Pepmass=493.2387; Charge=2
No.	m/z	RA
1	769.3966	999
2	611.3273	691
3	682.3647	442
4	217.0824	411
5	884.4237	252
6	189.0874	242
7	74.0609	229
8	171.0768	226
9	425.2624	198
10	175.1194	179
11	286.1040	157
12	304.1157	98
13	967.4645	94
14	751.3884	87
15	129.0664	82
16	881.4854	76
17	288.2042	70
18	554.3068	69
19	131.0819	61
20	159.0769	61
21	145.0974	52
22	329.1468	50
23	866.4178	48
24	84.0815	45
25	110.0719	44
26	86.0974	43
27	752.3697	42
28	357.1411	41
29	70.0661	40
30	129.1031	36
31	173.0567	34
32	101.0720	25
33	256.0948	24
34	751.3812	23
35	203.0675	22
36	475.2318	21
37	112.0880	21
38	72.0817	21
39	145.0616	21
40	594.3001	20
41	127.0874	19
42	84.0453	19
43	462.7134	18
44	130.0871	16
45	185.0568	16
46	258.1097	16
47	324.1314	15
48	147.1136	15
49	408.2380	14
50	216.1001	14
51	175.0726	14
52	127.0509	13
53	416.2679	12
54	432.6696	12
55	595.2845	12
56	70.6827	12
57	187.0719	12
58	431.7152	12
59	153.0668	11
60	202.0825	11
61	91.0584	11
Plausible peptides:
  TDSAGEHLR (near certain)
Mods: none
Precursor mass error: +0.4 ppm
Explained intensity: 82%
Fragment assignments:
* 74.06 = a1
* 84.05 = immonium E-H2O
* 86.10 = immonium L/I
* 101.07 = int. AG-CO
* 110.07 = immonium H
* 112.09 = immonium R-NH3
* 129.07 = int. AG
* 131.08 = int. SA-CO
* 159.08 = int. SA
* 175.07 = int. DS-CO
* 175.12 = y1
* 185.06 = int. DS-H2O
* 187.07 = int. GE
* 189.09 = a2
* 203.07 = int. DS
* 216.10 = int. SAG
* 217.08 = b2
* 258.11 = int. AGE
* 286.10 = b3-H2O
* 288.20 = y2
* 304.12 = b3
* 324.13 = int. GEH
* 357.14 = b4-H2O
* 408.24 = y3-NH3
* 425.26 = y3
* 554.31 = y4
* 594.30 = y5-NH3
* 611.33 = y5
* 682.36 = y6
* 751.38 = y7-H2O
* 752.37 = y7-NH3
* 769.40 = y7
* 866.42 = y8-H2O
* 884.42 = y8

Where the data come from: This sample is of Enterobacter cloacae origin. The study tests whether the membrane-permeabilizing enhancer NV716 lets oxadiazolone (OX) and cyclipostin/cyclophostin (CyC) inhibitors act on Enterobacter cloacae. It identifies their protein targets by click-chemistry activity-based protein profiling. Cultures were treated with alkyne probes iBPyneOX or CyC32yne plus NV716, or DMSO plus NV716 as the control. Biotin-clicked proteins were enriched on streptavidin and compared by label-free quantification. Experimental condition: strain: ATCC 23355; material: cell lysate; extract: streptavidin enrichment of click-labelled proteins. Digest: trypsin. The mass spectrometer used for acquisition was Q Exactive Plus. Fragment peaks have been charge-reduced to 1+ wherever their charge could be determined.